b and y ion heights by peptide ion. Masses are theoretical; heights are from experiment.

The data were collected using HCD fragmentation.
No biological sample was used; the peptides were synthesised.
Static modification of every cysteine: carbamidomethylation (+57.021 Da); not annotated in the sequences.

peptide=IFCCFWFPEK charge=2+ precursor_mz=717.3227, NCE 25
147.11 70 y_1
261.16 290 b_2
276.16 40 y_2
373.21 759 y_3
421.19 160 b_3
520.28 400 y_4
581.22 30 b_4
587.25 629 y_8 2+
660.78 380 y_9 2+
706.36 180 y_5
728.29 50 b_5
853.42 220 y_6
914.37 110 b_6
1013.45 450 y_7
1061.44 120 b_7
1173.49 999 y_8
1320.55 210 y_9

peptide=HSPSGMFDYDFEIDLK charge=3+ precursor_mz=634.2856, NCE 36
147.11 689 y_1
225.10 779 b_2
260.20 899 y_2
375.22 649 y_3
466.20 749 b_5
488.31 490 y_4
597.24 999 b_6
617.35 659 y_5
744.31 130 b_7
764.42 849 y_6
859.34 799 b_8
879.45 769 y_7
1042.51 300 y_8
1137.43 120 b_10
1157.54 260 y_9

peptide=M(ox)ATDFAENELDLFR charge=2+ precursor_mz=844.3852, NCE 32
175.12 240 y_1
219.08 999 b_2
320.13 180 b_3
322.19 190 y_2
435.15 260 b_4
435.27 559 y_3
550.30 280 y_4
582.22 70 b_5
653.26 40 b_6
663.38 290 y_5
782.30 20 b_7
792.43 180 y_6
906.47 529 y_7
1035.51 619 y_8
1106.55 889 y_9
1253.62 490 y_10
1368.64 440 y_11
1469.69 340 y_12
1540.73 60 y_13

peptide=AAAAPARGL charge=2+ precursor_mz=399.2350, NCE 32
132.10 60 y_1
143.08 450 b_2
214.12 410 b_3
257.16 390 y_5 2+
285.16 20 b_4
292.68 20 y_6 2+
328.20 40 y_7 2+
345.22 30 y_3
416.26 100 y_4
513.31 999 y_5
584.35 280 y_6
655.39 470 y_7
726.43 40 y_8

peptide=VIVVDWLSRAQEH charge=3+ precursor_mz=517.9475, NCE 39
156.08 999 y_1
213.16 410 b_2
285.12 70 y_2
312.23 20 b_3
420.72 10 y_7 2+
484.22 40 y_4
513.76 80 y_8 2+
571.27 60 y_9 2+
620.81 30 y_10 2+
640.32 30 y_5
670.34 20 y_11 2+
727.35 190 y_6
840.43 160 y_7
1026.51 90 y_8
1141.54 130 y_9
1240.61 20 y_10

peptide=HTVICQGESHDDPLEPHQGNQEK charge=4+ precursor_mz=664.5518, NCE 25
239.11 200 b_2
469.23 999 y_8 2+
575.28 100 y_5
577.60 100 y_15 3+
638.82 400 y_11 2+
651.62 50 b_17 3+
690.29 350 b_12 2+
703.34 100 y_6
753.84 50 y_13 2+
773.34 100 y_20 3+
795.35 100 b_14 2+
806.36 300 y_21 3+
837.03 50 b_22 3+
840.05 200 y_22 3+
840.40 300 y_7
859.88 549 b_15 2+
865.89 50 y_15 2+
937.45 150 y_8
958.92 50 y_17 2+

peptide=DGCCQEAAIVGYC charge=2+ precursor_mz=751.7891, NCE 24
179.05 999 y_1
342.11 210 y_2
399.13 270 y_3
498.20 290 y_4
611.29 100 y_5
682.32 30 y_6
750.22 40 b_6
821.26 70 b_7
892.29 230 b_8
1005.38 200 b_9
1104.44 130 b_10
1161.47 110 b_11
1324.53 50 b_12

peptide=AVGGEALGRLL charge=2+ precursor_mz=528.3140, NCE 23
171.11 320 b_2
228.13 70 b_3
245.19 60 y_2
285.16 40 b_4
401.29 20 y_3
406.22 80 b_9 2+
414.20 100 b_5
443.26 70 y_9 2+
458.31 350 y_4
462.77 90 b_10 2+
485.24 80 b_6
492.80 80 y_10 2+
571.39 210 y_5
598.32 100 b_7
642.43 310 y_6
771.47 80 y_7
811.44 60 b_9
828.49 120 y_8
885.52 999 y_9
924.53 30 b_10

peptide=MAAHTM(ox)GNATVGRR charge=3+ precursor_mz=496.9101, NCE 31
175.12 218 y_1
203.08 425 b_2
274.12 149 b_3
388.24 57 y_3
411.18 80 b_4
415.73 69 y_8 2+
489.25 264 y_9 2+
512.23 57 b_5
539.77 999 y_10 2+
608.30 551 y_11 2+
643.82 712 y_12 2+
657.81 46 b_13 2+
679.34 574 y_13 2+

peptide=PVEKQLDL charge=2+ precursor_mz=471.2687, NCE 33
132.10 669 y_1
197.13 999 b_2
247.13 769 y_2
291.67 80 b_5 2+
326.17 450 b_3
348.21 240 b_6 2+
360.21 70 y_3
405.72 909 b_7 2+
422.74 10 y_7 2+
454.27 400 b_4
488.27 240 y_4
582.32 539 b_5
616.37 480 y_5
695.41 330 b_6
745.41 909 y_6
810.44 340 b_7
844.48 589 y_7